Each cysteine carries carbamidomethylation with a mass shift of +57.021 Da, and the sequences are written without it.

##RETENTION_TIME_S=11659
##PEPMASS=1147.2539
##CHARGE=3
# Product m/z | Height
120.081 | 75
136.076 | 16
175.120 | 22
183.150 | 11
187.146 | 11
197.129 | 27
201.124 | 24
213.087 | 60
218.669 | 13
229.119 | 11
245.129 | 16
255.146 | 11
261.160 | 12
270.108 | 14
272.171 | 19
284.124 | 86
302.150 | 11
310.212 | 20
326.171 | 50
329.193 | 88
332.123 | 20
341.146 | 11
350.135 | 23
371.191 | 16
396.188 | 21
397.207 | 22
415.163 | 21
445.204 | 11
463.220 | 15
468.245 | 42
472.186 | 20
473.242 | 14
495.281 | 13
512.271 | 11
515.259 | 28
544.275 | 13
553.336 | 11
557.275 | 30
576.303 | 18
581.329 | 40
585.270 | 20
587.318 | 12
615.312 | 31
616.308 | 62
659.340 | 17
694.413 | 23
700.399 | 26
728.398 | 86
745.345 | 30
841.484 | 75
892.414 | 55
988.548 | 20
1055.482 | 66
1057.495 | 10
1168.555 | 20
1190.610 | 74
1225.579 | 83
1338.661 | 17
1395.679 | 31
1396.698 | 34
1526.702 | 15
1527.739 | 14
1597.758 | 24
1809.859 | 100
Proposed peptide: FPLDAAILFSDILTIPDAMGLGLYFETGEGPR
Estimated probability: 0.99
Also possible: none close
Modifications: none
Mass error: -0.7 ppm
Explained intensity: 84%
Backbone bonds with an ion: 23 of 31
Taxon: Proteus mirabilis
Precursor neutral mass: 3438.740 Da
Fragment ions:
* 120.081 = imm F
* 136.076 = imm Y
* 175.120 = y1
* 201.124 = LD-CO internal
* 213.087 = PD internal
* 229.119 = LD internal
* 245.129 = b2
* 255.146 = y2-NH3
* 261.160 = LF internal
* 272.171 = y2
* 284.124 = PDA internal
* 302.150 = MGL internal
* 326.171 = PLD internal
* 329.193 = y3
* 332.123 = FSD-H2O internal
* 341.146 = GEGP internal
* 350.135 = FSD internal
* 371.191 = LDAA internal
* 397.207 = PLDA internal
* 415.163 = PDAM internal
* 463.220 = LFSD internal
* 468.245 = PLDAA internal
* 472.186 = PDAMG internal
* 473.242 = b4
* 515.259 = y5
* 544.275 = b5
* 581.329 = PLDAAI internal
* 585.270 = PDAMGL internal
* 587.318 = a6
* 615.312 = b6
* 616.308 = y6
* 700.399 = a7
* 728.398 = b7
* 745.345 = y7
* 841.484 = b8
* 892.414 = y8
* 988.548 = b9
* 1055.482 = y9
* 1168.555 = y10
* 1190.610 = b11
* 1225.579 = y11
* 1338.661 = y12
* 1395.679 = y13
* 1526.702 = y14
* 1597.758 = y15
* 1809.859 = y17

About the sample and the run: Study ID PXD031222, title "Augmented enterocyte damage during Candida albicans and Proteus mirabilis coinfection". Species listed for the study: Candida albicans and Proteus mirabilis HI4320. The digesting enzyme was trypsin. Instrument: Q Exactive HF.